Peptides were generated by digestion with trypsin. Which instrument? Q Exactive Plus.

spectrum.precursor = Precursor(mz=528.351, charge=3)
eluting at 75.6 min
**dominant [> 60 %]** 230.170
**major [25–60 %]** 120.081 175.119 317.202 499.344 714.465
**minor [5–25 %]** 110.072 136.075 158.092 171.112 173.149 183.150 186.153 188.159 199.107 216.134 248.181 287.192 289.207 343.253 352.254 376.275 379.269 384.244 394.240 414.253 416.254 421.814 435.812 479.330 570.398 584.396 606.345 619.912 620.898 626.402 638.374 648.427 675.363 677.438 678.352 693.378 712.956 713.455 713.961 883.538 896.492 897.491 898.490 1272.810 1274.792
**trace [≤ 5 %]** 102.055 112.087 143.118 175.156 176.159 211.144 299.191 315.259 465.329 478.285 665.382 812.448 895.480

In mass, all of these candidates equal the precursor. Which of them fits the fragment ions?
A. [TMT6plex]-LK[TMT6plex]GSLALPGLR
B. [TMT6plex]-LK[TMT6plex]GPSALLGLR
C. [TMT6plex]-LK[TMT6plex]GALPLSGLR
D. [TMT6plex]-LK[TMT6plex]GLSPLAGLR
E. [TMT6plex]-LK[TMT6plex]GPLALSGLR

[TMT6plex]-LK[TMT6plex]GLSPLAGLR, candidate D. Compare the matched b and y ions: 9 for A, 7 for B, 7 for C, 12 for D and 7 for E.

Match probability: 99%
Explained peaks: imm(R-NH3) (112.087), y1-NH3 (158.092), y1 (175.119), cleaved tag (230.170), a1 (315.259), b1 (343.253), b3(2+) (379.269), y4 (416.254), b4(2+) (435.812), b5(2+) (479.330), b7(2+) (584.396), b8(2+) (619.912), y10(2+) (620.898), y6 (626.402), b9(2+) (648.427), y9 (883.538)